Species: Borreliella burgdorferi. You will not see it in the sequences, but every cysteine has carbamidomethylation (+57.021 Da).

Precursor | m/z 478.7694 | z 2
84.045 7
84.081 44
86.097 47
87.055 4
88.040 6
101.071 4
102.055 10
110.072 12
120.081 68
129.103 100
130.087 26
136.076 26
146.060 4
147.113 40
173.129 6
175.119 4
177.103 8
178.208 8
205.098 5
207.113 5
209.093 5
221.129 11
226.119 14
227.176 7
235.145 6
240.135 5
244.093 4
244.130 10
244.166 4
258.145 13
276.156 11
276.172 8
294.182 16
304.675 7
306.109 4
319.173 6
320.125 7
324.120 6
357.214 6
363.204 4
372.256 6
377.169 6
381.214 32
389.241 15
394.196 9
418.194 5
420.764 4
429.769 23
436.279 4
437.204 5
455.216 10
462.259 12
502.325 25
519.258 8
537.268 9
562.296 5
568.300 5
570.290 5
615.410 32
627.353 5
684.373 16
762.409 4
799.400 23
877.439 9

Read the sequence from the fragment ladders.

Converting the precursor at m/z 478.7694 (2+) to neutral mass gives 955.524 Da.

y ions, from the C-terminus, starting at water plus a proton (19.018):
y1 147.113: +128.095 = K
y2 276.156: +129.043 = E
y3 389.241: +113.085 = L/I
y4 502.325: +113.084 = L/I
y5 615.410: +113.085 = L/I
Mass difference, last y ion to MH+: 341.12 = a gap, left open

Start at 1.007 (a proton) and follow the b series from the N-terminus:
b 455.216: +454.209 = a gap, left open
b 568.300: +113.084 = L/I
Mass difference, last b ion to MH+ minus H2O: 370.22 = a gap, left open

So far the sequence reads [341.12]LLLEK, with masses in place of the unread parts. L is written for L/I.

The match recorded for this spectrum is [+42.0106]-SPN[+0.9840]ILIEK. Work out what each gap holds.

341.12 = [+42.0106]-SPN[+0.9840] (calculated 341.122)
Total: 955.523 Da calculated, 955.524 Da from the precursor.

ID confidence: 0.99
Peak identities: 84.045 -> imm(E-H2O), 84.081 -> imm(K-NH3), 86.097 -> imm(L/I), 102.055 -> a1, 129.103 -> y1-H2O, 130.087 -> y1-NH3, 147.113 -> y1, 209.093 -> b2-H2O, 258.145 -> y2-H2O, 276.156 -> y2, 324.120 -> b3-H2O, 389.241 -> y3, 437.204 -> b4-H2O, 455.216 -> b4, 502.325 -> y4, 568.300 -> b5, 615.410 -> y5